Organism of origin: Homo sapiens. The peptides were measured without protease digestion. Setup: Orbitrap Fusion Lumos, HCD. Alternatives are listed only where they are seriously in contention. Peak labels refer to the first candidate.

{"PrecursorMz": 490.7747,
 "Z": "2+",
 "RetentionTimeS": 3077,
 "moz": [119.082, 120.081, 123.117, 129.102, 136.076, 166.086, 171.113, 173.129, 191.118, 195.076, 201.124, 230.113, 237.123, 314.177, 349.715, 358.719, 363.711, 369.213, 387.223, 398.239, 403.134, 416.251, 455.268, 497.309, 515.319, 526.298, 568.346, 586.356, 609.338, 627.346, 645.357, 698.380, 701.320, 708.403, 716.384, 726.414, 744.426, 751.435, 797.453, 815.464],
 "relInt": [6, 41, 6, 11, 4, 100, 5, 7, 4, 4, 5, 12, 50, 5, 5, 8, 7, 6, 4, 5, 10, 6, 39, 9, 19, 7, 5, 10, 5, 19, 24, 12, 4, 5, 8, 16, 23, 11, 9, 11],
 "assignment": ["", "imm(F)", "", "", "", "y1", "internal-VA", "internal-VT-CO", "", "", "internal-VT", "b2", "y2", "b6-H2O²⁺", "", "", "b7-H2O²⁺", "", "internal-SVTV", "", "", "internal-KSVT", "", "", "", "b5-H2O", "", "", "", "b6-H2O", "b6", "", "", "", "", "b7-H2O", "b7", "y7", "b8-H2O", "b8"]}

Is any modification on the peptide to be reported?
The answer is no.

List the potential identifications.
TQKSVTVAF (confidence 0.99)

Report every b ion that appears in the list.
b2, b6, b7 and b8.

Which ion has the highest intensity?
The m/z 166.086 peak is y1, meaning the last residue (F), charge 1+.

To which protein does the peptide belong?
DNA-binding protein SMUBP-2 (IGHMBP2, P38935), residues 110 to 118.

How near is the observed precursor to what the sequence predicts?
+1.0 ppm, based on a calculated m/z of 490.7742.